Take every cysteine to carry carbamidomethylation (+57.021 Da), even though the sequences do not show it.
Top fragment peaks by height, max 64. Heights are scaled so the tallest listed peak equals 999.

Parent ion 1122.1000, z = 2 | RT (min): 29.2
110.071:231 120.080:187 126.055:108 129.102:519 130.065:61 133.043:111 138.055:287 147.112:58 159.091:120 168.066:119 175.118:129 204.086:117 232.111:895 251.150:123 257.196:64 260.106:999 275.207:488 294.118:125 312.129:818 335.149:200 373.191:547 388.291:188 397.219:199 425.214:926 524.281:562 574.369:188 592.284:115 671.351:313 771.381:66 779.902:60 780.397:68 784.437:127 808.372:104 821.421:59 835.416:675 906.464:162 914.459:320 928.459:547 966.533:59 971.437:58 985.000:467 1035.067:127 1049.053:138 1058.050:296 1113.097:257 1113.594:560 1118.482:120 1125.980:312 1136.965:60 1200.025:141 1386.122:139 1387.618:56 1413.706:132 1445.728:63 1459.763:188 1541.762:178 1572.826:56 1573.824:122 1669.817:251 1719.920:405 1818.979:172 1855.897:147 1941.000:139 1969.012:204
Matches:
* SSHLVFINTREEQQWIKK 0.99
PTMs: none
Monoisotopic mass: 2242.1859 Da
Share of listed intensity explained: 61%
Order taken from the database: N8-E12
Peak identities:
110.071 Imm-H
120.080 Imm-F
129.102 y_1-H2O
147.112 y_1
159.091 Imm-W
251.150 internal HL
257.196 y_2-H2O
275.207 y_2
294.118 b_3-H2O
312.129 b_3
388.291 y_3
397.219 a_4
425.214 b_4
524.281 b_5
574.369 y_4
671.351 b_6
771.381 b_13²⁺
784.437 b_7
835.416 b_14²⁺
928.459 b_15²⁺
966.533 y_15²⁺
985.000 b_16²⁺
1035.067 y_16²⁺
1049.053 b_17²⁺
1113.097 precursor-H2O²⁺
1113.594 precursor-NH3²⁺
1413.706 b_12
1459.763 y_11
1541.762 b_13
1669.817 b_14
1719.920 y_13
1818.979 y_14
1855.897 b_15

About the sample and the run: Sample: Homo sapiens. The sample: material: urine; clinical group: healthy; extract: protein fraction (ultrafiltration retentate, digested); fraction: fraction 7-9; method: LC-MS/MS, Q Exactive. The technique used to fragment the peptides was HCD.